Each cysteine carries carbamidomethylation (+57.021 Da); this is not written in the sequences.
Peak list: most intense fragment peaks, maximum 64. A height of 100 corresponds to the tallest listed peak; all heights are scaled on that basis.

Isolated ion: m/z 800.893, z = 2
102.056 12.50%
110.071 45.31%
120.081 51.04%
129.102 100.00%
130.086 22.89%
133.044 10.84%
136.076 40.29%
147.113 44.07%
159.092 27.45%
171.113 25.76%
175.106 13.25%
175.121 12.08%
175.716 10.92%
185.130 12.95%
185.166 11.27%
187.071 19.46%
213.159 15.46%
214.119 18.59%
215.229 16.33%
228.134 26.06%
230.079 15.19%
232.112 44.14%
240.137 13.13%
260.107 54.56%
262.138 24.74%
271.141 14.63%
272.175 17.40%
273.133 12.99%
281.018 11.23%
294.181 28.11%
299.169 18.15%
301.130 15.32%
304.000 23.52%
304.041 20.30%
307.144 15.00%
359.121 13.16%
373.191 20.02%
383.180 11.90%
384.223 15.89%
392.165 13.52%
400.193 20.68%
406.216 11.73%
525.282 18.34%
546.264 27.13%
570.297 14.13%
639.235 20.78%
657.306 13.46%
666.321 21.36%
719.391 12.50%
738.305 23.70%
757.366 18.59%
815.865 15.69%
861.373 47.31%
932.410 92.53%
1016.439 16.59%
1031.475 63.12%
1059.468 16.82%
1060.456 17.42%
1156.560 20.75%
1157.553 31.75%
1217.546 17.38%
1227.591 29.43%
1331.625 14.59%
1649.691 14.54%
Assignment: IGVNWVAGEEHDFK [99%]
PTMs: none
Elemental formula: C73H105N19O22
Bonds covered: 8 of 13
Observed mass: 1599.771 Da
Peak assignments:
102.056 12.50% = E immonium
110.071 45.31% = H immonium
120.081 51.04% = F immonium
129.102 100.00% = y1-H2O
130.086 22.89% = y1-NH3
133.044 10.84% = none
136.076 40.29% = none
147.113 44.07% = y1
159.092 27.45% = W immonium
171.113 25.76% = b2
175.106 13.25% = none
175.121 12.08% = none
175.716 10.92% = none
185.130 12.95% = none
185.166 11.27% = none
187.071 19.46% = none
213.159 15.46% = none
214.119 18.59% = none
215.229 16.33% = none
228.134 26.06% = internal VAG
230.079 15.19% = none
232.112 44.14% = none
240.137 13.13% = none
260.107 54.56% = none
262.138 24.74% = none
271.141 14.63% = internal GVN
272.175 17.40% = none
273.133 12.99% = none
281.018 11.23% = none
294.181 28.11% = y2
299.169 18.15% = none
301.130 15.32% = none
304.000 23.52% = none
304.041 20.30% = none
307.144 15.00% = none
359.121 13.16% = none
373.191 20.02% = none
383.180 11.90% = none
384.223 15.89% = b4
392.165 13.52% = none
400.193 20.68% = none
406.216 11.73% = none
525.282 18.34% = none
546.264 27.13% = y4
570.297 14.13% = b5
639.235 20.78% = none
657.306 13.46% = y5-H2O
666.321 21.36% = none
719.391 12.50% = none
738.305 23.70% = none
757.366 18.59% = none
815.865 15.69% = none
861.373 47.31% = y7
932.410 92.53% = y8
1016.439 16.59% = none
1031.475 63.12% = y9
1059.468 16.82% = none
1060.456 17.42% = none
1156.560 20.75% = none
1157.553 31.75% = none
1217.546 17.38% = y10
1227.591 29.43% = none
1331.625 14.59% = none
1649.691 14.54% = none

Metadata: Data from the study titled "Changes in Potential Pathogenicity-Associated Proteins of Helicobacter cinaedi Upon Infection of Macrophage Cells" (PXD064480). The origin of the sample is Helicobacter cinaedi CCUG 18818 = ATCC BAA-847. Sample details: strain: ATCC BAA-847. Digestion: trypsin. Note that the instrument was Q Exactive HF.